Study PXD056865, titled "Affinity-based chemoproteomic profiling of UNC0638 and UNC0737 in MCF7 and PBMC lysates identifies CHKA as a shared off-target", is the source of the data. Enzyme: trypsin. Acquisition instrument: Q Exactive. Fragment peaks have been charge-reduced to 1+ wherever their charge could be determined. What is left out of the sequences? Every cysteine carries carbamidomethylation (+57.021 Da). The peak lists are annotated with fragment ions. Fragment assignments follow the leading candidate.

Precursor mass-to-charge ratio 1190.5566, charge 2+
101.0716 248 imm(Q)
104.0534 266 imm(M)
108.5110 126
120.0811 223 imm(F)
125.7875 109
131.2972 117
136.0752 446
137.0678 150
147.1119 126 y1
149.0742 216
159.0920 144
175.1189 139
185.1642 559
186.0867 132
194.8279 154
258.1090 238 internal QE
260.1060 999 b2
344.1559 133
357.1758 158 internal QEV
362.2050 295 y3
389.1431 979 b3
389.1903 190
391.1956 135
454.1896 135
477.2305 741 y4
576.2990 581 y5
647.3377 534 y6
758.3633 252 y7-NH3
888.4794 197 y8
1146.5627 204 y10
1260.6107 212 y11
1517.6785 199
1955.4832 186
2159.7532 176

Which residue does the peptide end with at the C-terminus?
Lysine, i.e. K.

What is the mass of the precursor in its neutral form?
It comes to 2379.099 Da, via (m/z − 1.00728) × 2.

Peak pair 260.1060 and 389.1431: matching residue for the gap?
The observed gap, 129.0371, agrees with the residue mass of glutamate (E), 129.0426.

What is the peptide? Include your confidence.
MQEVDFLEQNEELQAVDSQK
Certainty: 99%
Close rivals: none found

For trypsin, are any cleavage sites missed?
There are none.

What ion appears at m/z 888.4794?
The ion y8 gives the peak at m/z 888.4794; it corresponds to the last 8 residues (LQAVDSQK), charge 1+.

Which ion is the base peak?
The ion b2 accounts for m/z 260.1060: the first 2 residues (MQ), charge 1+.